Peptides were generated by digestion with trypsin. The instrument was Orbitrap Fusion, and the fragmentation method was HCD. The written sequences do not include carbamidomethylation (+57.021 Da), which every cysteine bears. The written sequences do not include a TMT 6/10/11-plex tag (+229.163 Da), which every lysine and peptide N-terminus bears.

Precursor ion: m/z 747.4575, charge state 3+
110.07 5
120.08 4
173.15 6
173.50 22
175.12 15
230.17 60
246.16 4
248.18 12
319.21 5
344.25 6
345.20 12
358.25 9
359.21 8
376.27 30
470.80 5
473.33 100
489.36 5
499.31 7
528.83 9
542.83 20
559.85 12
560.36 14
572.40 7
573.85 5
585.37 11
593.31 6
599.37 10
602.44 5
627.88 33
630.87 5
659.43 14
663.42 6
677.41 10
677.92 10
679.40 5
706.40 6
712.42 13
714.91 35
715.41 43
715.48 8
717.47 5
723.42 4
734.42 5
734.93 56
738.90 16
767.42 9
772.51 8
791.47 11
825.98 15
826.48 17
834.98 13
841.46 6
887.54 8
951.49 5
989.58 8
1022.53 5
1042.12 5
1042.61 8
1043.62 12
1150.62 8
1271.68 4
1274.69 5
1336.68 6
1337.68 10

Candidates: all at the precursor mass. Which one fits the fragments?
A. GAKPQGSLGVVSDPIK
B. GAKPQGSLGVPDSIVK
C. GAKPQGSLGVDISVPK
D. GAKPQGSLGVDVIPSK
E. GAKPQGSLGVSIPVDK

C, i.e. GAKPQGSLGVDISVPK. Looking at matched b and y ions, we get 13 for A, 12 for B, 19 for C, 15 for D and 13 for E.

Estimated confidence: 0.99
Assigned peaks:
mz,ion
230.17,tag ion
358.25,b3(2+)
376.27,y1
470.80,b5(2+)
473.33,y2
499.31,b6(2+)
542.83,b7(2+)
572.40,y3
599.37,b8(2+)
627.88,b9(2+)
659.43,y4
677.41,b10(2+)
677.92,b10(2+) 13C
706.40,y12-NH3(2+)
714.91,y12(2+)
715.41,y12(2+) 13C
715.48,b3
734.93,b11(2+)
772.51,y5
791.47,b12(2+)
825.98,b13-H2O(2+)
826.48,b13-H2O(2+) 13C
834.98,b13(2+)
887.54,y6
1043.62,y8